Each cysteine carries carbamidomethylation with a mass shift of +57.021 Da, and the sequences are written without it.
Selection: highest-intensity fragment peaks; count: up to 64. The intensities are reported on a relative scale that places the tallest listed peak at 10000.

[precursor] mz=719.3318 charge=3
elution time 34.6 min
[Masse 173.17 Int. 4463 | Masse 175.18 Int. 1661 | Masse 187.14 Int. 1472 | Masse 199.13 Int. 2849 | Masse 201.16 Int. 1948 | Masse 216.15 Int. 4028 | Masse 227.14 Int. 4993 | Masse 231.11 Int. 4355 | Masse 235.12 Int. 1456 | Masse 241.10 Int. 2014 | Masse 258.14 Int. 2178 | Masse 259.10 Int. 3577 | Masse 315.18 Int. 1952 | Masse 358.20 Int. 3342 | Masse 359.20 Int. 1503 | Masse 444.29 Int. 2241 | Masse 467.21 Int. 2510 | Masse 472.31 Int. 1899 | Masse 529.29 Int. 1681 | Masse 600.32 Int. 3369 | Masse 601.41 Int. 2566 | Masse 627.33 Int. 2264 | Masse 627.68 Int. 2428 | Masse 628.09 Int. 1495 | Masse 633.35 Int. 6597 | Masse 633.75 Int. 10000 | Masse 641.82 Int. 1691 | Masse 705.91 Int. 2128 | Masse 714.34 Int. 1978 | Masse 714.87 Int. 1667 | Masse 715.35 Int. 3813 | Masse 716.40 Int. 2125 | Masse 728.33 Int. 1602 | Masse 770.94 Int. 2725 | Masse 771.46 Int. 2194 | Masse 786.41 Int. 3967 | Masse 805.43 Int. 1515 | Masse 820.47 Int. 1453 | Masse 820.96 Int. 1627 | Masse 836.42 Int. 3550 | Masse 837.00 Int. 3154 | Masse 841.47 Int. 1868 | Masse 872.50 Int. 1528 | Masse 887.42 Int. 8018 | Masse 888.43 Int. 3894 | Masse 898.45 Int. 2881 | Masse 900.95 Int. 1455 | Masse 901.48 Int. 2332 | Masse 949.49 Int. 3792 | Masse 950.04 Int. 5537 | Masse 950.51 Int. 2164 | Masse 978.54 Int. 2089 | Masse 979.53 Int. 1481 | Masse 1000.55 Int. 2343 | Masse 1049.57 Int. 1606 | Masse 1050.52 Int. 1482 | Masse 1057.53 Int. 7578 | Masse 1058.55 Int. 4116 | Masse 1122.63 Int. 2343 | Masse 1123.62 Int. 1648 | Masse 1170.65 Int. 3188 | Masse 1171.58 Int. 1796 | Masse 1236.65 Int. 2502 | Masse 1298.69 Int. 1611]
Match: EEPEMLEQLGLTADQCHR 99%
PTMs: only the fixed ones | Monoisotopic mass: 2154.9674 Da | Cleavages seen: 15 of 17 | Protein: 2-amino-3,7-dideoxy-D-threo-hept-6-ulosonate synthase (aroA', A9A236) | Location: 115-132 | Species: Nitrosopumilus maritimus | Observed mass: 2154.974 Da
Peaks accounted for: 175.18: y1; 231.11: a2; 241.10: b2-H2O; 259.10: b2; 358.20: y5++; 444.29: y7++; 467.21: b4-H2O; 472.31: y3; 529.29: y9++; 600.32: y4; 633.75: y16+++; 714.34: y12++; 715.35: y5; 716.40: y5 isotope; 770.94: y13++; 786.41: y6; 836.42: y14++; 887.42: y7; 888.43: y7 isotope; 900.95: y15++; 949.49: y16++; 1000.55: y8; 1057.53: y9; 1058.55: y9 isotope; 1170.65: y10; 1171.58: y10 isotope; 1298.69: y11

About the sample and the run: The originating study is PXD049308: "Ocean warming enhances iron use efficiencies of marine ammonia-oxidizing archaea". The sample was taken from Nitrosopumilus maritimus SCM1. Experimental condition: strain: SCM1; material: whole cells; medium: trace metal clean medium with 1 mM ammonia. The digesting enzyme was trypsin. Instrument: Orbitrap Fusion. Fragment masses are of low resolution, good to about 0.5 m/z.